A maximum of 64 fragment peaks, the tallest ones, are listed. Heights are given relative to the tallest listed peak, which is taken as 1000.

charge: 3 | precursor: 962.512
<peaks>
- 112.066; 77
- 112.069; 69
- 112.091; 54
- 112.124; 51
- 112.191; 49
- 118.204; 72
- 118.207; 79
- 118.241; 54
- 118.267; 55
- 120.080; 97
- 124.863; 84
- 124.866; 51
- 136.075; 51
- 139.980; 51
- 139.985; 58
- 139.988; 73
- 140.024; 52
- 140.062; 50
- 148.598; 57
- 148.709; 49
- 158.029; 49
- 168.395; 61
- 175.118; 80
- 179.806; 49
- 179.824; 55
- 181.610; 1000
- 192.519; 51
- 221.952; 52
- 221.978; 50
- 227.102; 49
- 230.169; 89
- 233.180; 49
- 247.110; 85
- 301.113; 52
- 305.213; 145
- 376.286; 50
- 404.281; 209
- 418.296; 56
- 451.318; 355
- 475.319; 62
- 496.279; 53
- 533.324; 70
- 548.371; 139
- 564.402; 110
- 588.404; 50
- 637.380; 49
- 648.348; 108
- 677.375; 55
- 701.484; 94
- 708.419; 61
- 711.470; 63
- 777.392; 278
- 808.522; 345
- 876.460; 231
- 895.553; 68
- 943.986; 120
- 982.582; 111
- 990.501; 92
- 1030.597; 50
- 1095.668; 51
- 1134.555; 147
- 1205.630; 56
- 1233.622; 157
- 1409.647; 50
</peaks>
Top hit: (+304.21)-VEDEVNSGVGQDGSLLSSPFLK(+304.21)
Reliability: 99%
Chemical formula: C114[13C]14H207N27[15N]4O43
Monoisotopic mass: 2884.5315 Da
Explained intensity: 43%
Bond coverage: 15 of 21
Organism: Homo sapiens
Measured neutral mass: 2884.514 Da
Stretches of unproven order: S7-G8, G10-L15
Peak labels:
<peaks>
- 112.066; 77 = unassigned
- 112.069; 69 = unassigned
- 112.091; 54 = unassigned
- 112.124; 51 = unassigned
- 112.191; 49 = unassigned
- 118.204; 72 = unassigned
- 118.207; 79 = unassigned
- 118.241; 54 = unassigned
- 118.267; 55 = unassigned
- 120.080; 97 = F immonium
- 124.863; 84 = unassigned
- 124.866; 51 = unassigned
- 136.075; 51 = unassigned
- 139.980; 51 = unassigned
- 139.985; 58 = unassigned
- 139.988; 73 = unassigned
- 140.024; 52 = unassigned
- 140.062; 50 = unassigned
- 148.598; 57 = unassigned
- 148.709; 49 = unassigned
- 158.029; 49 = unassigned
- 168.395; 61 = unassigned
- 175.118; 80 = unassigned
- 179.806; 49 = unassigned
- 179.824; 55 = unassigned
- 181.610; 1000 = unassigned
- 192.519; 51 = unassigned
- 221.952; 52 = unassigned
- 221.978; 50 = unassigned
- 227.102; 49 = unassigned
- 230.169; 89 = unassigned
- 233.180; 49 = unassigned
- 247.110; 85 = unassigned
- 301.113; 52 = int. GQD
- 305.213; 145 = cleaved tag
- 376.286; 50 = a1
- 404.281; 209 = b1
- 418.296; 56 = unassigned
- 451.318; 355 = y1
- 475.319; 62 = unassigned
- 496.279; 53 = unassigned
- 533.324; 70 = b2
- 548.371; 139 = unassigned
- 564.402; 110 = y2
- 588.404; 50 = unassigned
- 637.380; 49 = unassigned
- 648.348; 108 = b3
- 677.375; 55 = unassigned
- 701.484; 94 = unassigned
- 708.419; 61 = unassigned
- 711.470; 63 = y3
- 777.392; 278 = b4
- 808.522; 345 = y4
- 876.460; 231 = b5
- 895.553; 68 = y5
- 943.986; 120 = unassigned
- 982.582; 111 = y6
- 990.501; 92 = b6
- 1030.597; 50 = unassigned
- 1095.668; 51 = y7
- 1134.555; 147 = b8
- 1205.630; 56 = a9
- 1233.622; 157 = b9
- 1409.647; 50 = unassigned
</peaks>

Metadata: Material from Homo sapiens was analysed. Conditions of this sample: material: Merkel cell carcinoma cells. The proteins had been digested by trypsin. Acquired on Orbitrap Eclipse with HCD.